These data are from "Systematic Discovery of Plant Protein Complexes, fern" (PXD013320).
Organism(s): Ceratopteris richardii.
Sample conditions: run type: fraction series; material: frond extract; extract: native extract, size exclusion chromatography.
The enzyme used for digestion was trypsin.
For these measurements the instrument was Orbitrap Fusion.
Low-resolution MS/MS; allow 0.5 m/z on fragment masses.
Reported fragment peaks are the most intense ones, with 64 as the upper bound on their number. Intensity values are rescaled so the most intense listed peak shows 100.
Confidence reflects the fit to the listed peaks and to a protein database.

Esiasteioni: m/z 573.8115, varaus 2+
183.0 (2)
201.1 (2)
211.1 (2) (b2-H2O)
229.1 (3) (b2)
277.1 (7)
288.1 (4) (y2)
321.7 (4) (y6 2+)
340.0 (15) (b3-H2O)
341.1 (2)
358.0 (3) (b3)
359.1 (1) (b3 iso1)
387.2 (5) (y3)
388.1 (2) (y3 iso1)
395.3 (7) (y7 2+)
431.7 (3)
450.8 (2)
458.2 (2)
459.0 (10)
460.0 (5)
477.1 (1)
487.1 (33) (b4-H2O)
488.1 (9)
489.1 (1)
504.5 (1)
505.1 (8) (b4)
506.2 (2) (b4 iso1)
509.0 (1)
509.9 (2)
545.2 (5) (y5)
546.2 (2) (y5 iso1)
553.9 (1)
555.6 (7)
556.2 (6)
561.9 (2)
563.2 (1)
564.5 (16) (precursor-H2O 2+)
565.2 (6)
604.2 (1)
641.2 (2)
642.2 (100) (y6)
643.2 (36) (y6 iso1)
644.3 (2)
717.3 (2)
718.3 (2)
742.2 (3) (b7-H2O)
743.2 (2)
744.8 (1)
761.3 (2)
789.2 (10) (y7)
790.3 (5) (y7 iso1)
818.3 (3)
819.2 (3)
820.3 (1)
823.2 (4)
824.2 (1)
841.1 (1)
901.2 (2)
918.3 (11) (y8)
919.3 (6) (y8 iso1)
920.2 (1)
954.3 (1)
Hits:
1) EVEFPGTVLR: secure
PTMs: none | Theoretical neutral mass: 1145.6081 Da | Intensity explained: 73% | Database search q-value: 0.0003 | Organism: Ceratopteris richardii